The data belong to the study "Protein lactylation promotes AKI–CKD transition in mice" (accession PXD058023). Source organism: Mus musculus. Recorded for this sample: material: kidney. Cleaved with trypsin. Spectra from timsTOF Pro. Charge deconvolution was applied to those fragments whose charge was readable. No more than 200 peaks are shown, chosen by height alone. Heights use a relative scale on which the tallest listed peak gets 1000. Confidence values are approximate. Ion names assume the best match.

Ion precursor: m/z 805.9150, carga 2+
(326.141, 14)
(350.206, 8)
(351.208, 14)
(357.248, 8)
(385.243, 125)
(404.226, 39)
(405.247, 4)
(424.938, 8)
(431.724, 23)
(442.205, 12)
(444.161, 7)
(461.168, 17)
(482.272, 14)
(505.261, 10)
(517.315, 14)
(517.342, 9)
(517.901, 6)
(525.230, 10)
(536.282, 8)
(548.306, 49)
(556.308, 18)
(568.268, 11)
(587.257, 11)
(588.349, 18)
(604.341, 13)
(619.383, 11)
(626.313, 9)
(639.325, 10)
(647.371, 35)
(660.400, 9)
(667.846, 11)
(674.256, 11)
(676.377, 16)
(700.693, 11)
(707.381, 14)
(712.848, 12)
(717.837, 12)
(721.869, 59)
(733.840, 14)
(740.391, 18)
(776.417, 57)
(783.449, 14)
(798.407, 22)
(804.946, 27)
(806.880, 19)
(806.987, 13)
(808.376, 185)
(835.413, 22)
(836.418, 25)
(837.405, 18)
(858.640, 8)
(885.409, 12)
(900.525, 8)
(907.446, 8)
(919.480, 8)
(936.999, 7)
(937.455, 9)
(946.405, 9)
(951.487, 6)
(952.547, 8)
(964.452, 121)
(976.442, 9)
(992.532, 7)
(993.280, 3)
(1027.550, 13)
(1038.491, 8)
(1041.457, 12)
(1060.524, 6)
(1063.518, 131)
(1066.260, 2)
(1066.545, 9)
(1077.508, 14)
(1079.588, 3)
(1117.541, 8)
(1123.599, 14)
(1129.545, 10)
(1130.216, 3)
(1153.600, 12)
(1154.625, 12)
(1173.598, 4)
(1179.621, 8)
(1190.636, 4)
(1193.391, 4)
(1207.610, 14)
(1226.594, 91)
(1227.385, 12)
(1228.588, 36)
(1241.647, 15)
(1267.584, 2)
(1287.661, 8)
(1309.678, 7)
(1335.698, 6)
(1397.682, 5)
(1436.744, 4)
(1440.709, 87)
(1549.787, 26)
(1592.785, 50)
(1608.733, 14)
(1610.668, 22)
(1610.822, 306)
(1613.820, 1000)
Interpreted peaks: 404.226 (y3) | 517.315 (y4) | 588.349 (y5) | 835.413 (y7) | 964.452 (y8) | 1063.518 (y9) | 1226.594 (y10) | 1440.709 (y11) | 385.243 (b3) | 548.306 (b4) | 647.371 (b5) | 776.417 (b6) | 1207.610 (b10) | 1077.508 (b9-NH3) | 357.248 (a3) | 619.383 (a5) | 1610.822 (parent)
Leading candidate: AVK[+86.0368]YVEC[+57.0215]SALTQR (0.90)
Mods: hydroxyisobutyrylation on K3 and carbamidomethylation on C7
Precursor error: +1.3 ppm
Explained intensity: 34%
From protein: Isoform 1 of Cell division control protein 42 homolog (Cdc42, P60766-1)
Residues: 151-163
Measured neutral mass: 1609.815 Da
Order taken from the database: A1-V2, C7-S8, T11-R13